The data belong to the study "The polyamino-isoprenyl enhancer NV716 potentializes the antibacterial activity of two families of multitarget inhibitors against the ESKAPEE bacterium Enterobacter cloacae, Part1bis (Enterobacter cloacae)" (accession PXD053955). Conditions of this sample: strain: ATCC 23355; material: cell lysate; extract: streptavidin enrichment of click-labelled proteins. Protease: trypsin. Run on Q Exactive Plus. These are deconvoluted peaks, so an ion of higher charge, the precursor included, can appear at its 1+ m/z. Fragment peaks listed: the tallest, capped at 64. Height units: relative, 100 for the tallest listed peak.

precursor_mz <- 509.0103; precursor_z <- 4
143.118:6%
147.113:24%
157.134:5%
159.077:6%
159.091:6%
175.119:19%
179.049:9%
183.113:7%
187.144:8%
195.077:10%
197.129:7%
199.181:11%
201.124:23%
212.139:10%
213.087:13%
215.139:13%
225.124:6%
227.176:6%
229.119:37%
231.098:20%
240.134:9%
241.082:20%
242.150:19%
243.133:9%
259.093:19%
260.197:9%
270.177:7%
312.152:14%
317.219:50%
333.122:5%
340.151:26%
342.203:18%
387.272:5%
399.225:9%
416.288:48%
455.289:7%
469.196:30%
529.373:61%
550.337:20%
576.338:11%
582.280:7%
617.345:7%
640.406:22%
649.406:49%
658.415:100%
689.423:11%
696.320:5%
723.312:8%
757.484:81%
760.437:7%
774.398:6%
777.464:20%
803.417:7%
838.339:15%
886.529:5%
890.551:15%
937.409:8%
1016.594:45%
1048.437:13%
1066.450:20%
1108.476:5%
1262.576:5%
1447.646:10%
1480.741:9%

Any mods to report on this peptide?
Yes, the peptide carries carbamidomethylation on C13.

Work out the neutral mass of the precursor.
Using (m/z − 1.00728) × 4, the mass is 2032.012 Da.

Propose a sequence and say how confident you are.
VELLIGQTLEVDC[Carbamidomethyl]NHHR
Estimated confidence: 0.99

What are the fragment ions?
{"175.12": "y1", "225.12": "y3^2", "723.31": "y5", "838.34": "y6", "937.41": "y7", "1066.45": "y8", "229.12": "b2", "342.20": "b3", "455.29": "b4", "1048.44": "y8-H2O", "1262.58": "y10-H2O", "1447.65": "y12-H2O", "201.12": "a2"}

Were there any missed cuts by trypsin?
No missed cleavages.